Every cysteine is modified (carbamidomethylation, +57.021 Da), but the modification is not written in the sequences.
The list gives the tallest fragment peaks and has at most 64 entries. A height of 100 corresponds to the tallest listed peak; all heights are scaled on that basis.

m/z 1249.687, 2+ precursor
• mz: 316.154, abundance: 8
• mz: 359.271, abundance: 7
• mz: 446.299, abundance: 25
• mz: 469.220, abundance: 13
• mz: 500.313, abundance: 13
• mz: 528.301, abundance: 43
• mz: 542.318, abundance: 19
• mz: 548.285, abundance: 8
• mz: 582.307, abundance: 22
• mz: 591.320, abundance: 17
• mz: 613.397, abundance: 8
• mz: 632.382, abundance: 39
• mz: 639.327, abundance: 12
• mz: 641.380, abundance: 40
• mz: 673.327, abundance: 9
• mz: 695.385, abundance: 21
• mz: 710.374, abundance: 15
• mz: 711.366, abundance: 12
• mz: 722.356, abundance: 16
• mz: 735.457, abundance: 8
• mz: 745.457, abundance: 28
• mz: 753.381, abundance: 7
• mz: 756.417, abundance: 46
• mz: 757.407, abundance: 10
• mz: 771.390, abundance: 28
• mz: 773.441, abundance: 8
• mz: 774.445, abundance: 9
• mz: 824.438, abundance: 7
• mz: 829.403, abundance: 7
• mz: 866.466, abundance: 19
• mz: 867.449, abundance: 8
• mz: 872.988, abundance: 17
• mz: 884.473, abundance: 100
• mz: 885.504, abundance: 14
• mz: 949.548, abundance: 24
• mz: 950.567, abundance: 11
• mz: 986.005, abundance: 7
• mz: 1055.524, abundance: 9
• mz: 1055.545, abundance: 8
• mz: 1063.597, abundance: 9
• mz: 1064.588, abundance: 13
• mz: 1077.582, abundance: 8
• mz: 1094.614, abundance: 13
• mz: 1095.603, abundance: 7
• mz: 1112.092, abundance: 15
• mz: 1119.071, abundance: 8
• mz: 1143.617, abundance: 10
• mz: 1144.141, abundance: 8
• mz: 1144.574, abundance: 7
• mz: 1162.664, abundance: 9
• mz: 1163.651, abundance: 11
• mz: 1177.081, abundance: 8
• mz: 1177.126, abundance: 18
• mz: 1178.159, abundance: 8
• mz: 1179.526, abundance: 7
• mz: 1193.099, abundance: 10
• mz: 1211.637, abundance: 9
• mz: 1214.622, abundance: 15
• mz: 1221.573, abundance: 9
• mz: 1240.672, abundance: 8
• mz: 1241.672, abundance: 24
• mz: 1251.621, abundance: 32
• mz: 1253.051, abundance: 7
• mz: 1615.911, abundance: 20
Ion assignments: y3 359.271, y4 446.299, a5 500.313, b5 528.301, a6 613.397, y5 632.382, b6 641.380, y6 745.457, b7 756.417, b8-H2O 866.466, b8-NH3 867.449, b8 884.473, y8 949.548, y9 1063.597, b10-NH3 1077.582, b10 1094.614, y10 1162.664, prec-H2O^2 1240.672
Candidate sequences:
#1 ALSE[Methyl]ILDQPLNQVNGFIWSVLK, 80%
#2 something unlisted, 20%
Measured neutral mass: 2497.359 Da

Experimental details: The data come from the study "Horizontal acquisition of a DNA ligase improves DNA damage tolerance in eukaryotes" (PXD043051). The material is from Adineta vaga. Experimental condition: material: whole animal soluble protein extract. Proteins were subjected to digestion with trypsin. Instrument: timsTOF Pro.